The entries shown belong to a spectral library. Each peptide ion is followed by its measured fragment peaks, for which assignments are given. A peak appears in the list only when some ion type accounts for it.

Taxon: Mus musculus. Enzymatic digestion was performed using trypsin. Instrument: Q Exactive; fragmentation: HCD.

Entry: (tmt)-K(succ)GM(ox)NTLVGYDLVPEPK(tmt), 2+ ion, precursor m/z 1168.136
  136.076	3 <Y immonium>
  227.103	2 <internal PE>
  230.170	32 <whole tag>
  336.120	3 <internal GYD>
  376.276	10 <y1>
  430.286	2 <a1>
  435.188	1 <internal VGYD>
  455.319	1 <y2-18>
  458.282	8 <b1>
  473.329	100 <y2>
  515.304	5 <b2>
  584.363	3 <y3-18>
  598.339	3 <b3-64>
  602.371	2 <y3>
  662.336	1 <b3>
  699.424	37 <y4>
  712.382	3 <b4-64>
  776.382	1 <b4>
  798.493	2 <y5>
  813.431	4 <b5-64>
  877.434	2 <b5>
  911.580	2 <y6>
  926.513	5 <b6-64>
  962.518	1 <a6>
  990.517	2 <b6>
  1025.581	5 <b7-64>
  1082.603	2 <b8-64>
  1089.578	1 <b7>
  1136.143	1 <prec-64^2+>
  1246.678	2 <y9>
  1360.697	4 <b10-64>
  1361.694	4 <b10-64 isotope>
  1424.693	2 <b10>
  1473.786	2 <b11-64>
  1474.781	2 <b11-64 isotope>
  1572.854	2 <b12-64>
  1573.852	2 <b12-64 isotope>
Confidence in the match: 0.90

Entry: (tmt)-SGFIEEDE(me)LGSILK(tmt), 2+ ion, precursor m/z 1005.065
  120.081	17 <F immonium>
  230.170	100 <whole tag>
  257.149	3 <internal E(me)L>
  289.207	7 <a1>
  317.203	13 <b1>
  359.250	3 <y1-17>
  374.224	17 <b2>
  376.276	75 <y1>
  489.361	32 <y2>
  493.298	26 <a3>
  521.293	40 <b3>
  602.444	8 <y3>
  606.382	9 <a4>
  634.377	18 <b4>
  689.477	6 <y4>
  735.425	6 <a5>
  746.498	22 <y5>
  763.419	14 <b5>
  859.582	5 <y6>
  892.463	10 <b6>
  1002.640	14 <y7>
  1007.489	21 <b7>
  1117.677	4 <y8>
  1235.632	4 <a9>
  1263.631	4 <b9>
Confidence in the match: 0.90